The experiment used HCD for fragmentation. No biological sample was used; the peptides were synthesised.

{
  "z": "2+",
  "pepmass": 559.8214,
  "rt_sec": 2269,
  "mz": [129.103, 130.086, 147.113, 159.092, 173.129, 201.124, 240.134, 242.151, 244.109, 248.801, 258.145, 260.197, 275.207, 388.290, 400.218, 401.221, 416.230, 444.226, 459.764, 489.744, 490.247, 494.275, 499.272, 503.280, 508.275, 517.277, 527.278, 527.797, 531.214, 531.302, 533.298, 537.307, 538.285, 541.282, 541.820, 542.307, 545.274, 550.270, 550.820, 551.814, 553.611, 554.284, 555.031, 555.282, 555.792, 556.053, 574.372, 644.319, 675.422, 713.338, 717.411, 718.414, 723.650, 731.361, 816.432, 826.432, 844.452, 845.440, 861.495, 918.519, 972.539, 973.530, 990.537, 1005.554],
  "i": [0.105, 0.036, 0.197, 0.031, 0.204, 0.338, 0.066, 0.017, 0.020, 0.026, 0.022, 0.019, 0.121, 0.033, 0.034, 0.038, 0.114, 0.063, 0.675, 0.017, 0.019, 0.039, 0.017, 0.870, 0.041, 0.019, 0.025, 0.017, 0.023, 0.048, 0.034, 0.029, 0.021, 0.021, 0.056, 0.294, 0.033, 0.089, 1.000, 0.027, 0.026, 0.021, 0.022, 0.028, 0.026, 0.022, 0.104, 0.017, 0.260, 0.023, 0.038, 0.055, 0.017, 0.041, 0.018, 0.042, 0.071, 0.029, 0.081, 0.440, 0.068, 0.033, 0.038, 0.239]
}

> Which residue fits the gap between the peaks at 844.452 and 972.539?
The interval measures 128.087 and matches lysine (K), residue mass 128.095.

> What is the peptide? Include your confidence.
LSGWTWLKK
Assignment confidence: very strong
Other contenders: -

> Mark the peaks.
550.820 (precursor-H2O^2); 503.280 (y8^2); 459.764 (y7^2); 918.519 (y7); 201.124 (b2); 675.422 (y5); 1005.554 (y8); 173.129 (a2); 147.113 (y1); 275.207 (y2); 416.230 (a4); 129.103 (y1-H2O); 574.372 (y4); 861.495 (y6); 844.452 (b7); 972.539 (b8); 240.134 (b3-H2O); 444.226 (b4); 826.432 (b7-H2O); 731.361 (b6); 494.275 (y8-H2O^2); 401.221 (internal-TWL); 130.086 (y1-NH3); 388.290 (y3); 545.274 (b5); 159.092 (immonium W); 713.338 (b6-H2O); 258.145 (b3); 244.109 (internal-GW); 517.277 (a5)

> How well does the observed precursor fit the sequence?
Referenced to the computed m/z of 559.8215, the error is -0.2 ppm.